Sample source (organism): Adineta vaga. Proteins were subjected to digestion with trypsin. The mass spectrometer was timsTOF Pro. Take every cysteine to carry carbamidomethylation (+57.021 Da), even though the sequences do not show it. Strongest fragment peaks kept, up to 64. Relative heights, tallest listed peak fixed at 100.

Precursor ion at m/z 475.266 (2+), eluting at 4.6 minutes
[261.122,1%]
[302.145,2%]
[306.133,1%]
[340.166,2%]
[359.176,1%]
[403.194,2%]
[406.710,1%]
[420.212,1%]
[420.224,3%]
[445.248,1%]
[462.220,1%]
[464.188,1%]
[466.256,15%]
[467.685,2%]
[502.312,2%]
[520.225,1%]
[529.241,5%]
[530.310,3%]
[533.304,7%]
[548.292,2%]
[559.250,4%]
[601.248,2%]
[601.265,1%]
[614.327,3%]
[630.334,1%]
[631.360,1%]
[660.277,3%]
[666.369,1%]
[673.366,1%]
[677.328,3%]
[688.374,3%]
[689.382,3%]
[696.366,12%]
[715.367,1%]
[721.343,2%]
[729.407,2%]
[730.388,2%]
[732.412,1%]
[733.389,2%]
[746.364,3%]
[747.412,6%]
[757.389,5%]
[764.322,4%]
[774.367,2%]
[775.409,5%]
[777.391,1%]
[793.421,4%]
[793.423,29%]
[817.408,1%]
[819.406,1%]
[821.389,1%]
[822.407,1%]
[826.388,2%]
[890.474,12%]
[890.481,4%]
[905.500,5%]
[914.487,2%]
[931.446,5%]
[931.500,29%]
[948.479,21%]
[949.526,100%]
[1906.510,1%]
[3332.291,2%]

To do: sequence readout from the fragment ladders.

Precursor m/z 475.266, charge 2+, neutral mass 948.517 Da.

Starting from water plus a proton (19.018), the y series reads from the C-terminus:
y ion 420.224: +401.206 = an unresolved gap
y ion 533.304: +113.080 = L/I
y ion 696.366: +163.062 = Y
y ion 793.421: +97.055 = P
Step from the final y ion to the whole peptide (MH+): 156.10 = R

Start at 1.007 (a proton) and follow the b series from the N-terminus:
b ion 530.310: +529.303 = an unresolved gap
b ion 631.360: +101.050 = T
b ion 688.374: +57.014 = G
b ion 775.409: +87.035 = S
Beyond the last b ion, up to the whole peptide (MH+, less water): 156.11 = R

The peptide assignment is RPYLTGSR, for which the calculated mass is 948.514 Da. The ladders do not distinguish L from I.

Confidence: 99%
Explained peaks: 302.145: y3-NH3 | 403.194: y4-NH3 | 420.224: y4 | 466.256: p-H2O++ | 502.312: a4 | 530.310: b4 | 533.304: y5 | 614.327: b5-NH3 | 631.360: b5 | 688.374: b6 | 696.366: y6 | 747.412: a7 | 757.389: b7-H2O | 775.409: b7 | 793.421: y7 | 949.526: p